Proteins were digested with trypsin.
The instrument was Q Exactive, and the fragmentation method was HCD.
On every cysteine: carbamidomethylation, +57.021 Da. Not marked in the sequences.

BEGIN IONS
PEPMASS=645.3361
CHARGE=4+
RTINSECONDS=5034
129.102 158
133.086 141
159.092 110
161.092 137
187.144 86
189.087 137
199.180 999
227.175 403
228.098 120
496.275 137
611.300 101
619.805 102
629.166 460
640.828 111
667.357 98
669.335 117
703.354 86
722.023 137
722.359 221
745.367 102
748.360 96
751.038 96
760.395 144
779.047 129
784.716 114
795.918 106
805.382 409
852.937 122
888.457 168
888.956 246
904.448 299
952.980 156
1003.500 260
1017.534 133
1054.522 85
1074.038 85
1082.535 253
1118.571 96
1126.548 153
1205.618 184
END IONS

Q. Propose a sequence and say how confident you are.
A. LLTSGTTEANAWKSTLVGHDTFTK
Confidence: 99%
Competing matches: none

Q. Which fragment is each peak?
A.
199.180  a(2)
805.382  y(7)
227.175  b(2)
904.448  y(8)
1003.500  y(18)++
1082.535  y(20)++
888.956  y(16)++ 13C
722.359  b(14)-NH3++
1205.618  y(11)
888.457  y(16)++
129.102  y(1)-H2O
952.980  y(17)++
760.395  y(13)++
189.087  int. TS
722.023  y(20)+++
161.092  int. TS-CO
496.275  y(4)
1017.534  y(9)
852.937  y(15)++
669.335  y(18)+++
784.716  y(22)+++
640.828  prec-H2O++++
159.092  imm. W
795.918  y(14)++
611.300  y(5)
667.357  y(12)++
751.038  y(21)+++
1118.571  y(10)
748.360  y(6)